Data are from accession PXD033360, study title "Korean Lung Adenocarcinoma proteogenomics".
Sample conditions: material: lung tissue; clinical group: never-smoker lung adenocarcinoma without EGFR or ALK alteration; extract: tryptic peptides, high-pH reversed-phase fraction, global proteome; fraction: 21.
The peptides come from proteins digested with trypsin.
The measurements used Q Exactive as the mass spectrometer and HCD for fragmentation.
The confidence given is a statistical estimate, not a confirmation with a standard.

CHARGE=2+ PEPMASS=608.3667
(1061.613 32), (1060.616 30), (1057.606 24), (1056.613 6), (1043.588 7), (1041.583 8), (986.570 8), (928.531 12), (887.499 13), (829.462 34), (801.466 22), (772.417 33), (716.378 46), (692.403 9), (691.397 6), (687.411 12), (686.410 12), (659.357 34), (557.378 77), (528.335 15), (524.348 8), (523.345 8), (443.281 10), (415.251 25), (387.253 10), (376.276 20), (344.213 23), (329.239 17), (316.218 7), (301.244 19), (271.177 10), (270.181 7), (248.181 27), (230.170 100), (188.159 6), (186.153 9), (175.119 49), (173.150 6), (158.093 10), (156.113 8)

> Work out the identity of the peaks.
175.119 is y1, 557.378 is y5, 887.499 is y8, 329.239 is b1, 443.281 is b2, 659.357 is b4, 716.378 is b5, 829.462 is b6, 928.531 is b7, 158.093 is y1-NH3, 271.177 is y2-NH3, 301.244 is a1, 801.466 is a6, 270.181 is int GLV, 230.170 is tag ion

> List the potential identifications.
(tmt)-VNTDGLVLR [very high, 99%]

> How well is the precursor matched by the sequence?
The expected m/z is 608.3666, making the error +0.2 ppm.

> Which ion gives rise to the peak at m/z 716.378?
m/z 716.378 is due to b5, that is, the first 5 residues (VNTDG), charge 1+.

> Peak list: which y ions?
y1, y5 and y8.